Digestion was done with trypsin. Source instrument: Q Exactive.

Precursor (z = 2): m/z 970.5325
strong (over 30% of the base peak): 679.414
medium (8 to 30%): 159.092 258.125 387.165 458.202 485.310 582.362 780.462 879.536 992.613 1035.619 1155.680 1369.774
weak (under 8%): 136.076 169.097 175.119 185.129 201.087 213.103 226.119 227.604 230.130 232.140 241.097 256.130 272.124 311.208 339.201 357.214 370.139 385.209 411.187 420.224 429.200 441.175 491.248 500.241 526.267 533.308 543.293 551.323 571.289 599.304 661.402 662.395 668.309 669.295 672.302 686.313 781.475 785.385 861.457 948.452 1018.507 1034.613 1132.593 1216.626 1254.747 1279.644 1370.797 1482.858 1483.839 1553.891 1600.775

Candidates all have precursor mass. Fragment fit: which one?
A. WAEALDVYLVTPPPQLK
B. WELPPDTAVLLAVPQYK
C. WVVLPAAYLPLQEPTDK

A (WAEALDVYLVTPPPQLK).

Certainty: 99%
Ion assignments: y4 = 485.310, y5 = 582.362, y6 = 679.414, y7 = 780.462, y8 = 879.536, y9 = 992.613, y10 = 1155.680, y11 = 1254.747, y12 = 1369.774, y13 = 1482.858, y14 = 1553.891, b2 = 258.125, b3 = 387.165, b4 = 458.202, b5 = 571.289, b6 = 686.313, b7 = 785.385, b8 = 948.452, y6-NH3 = 662.395, b6-H2O = 668.309, a2 = 230.130, a5 = 543.293, int AL = 185.129, int AE = 201.087, int PQ = 226.119, int AEA = 272.124, int PQL = 339.201, int AEAL = 385.209, int PPPQ = 420.224, int EALD = 429.200, int LDVY = 491.248, int PPPQL = 533.308, immonium Y = 136.076, immonium W = 159.092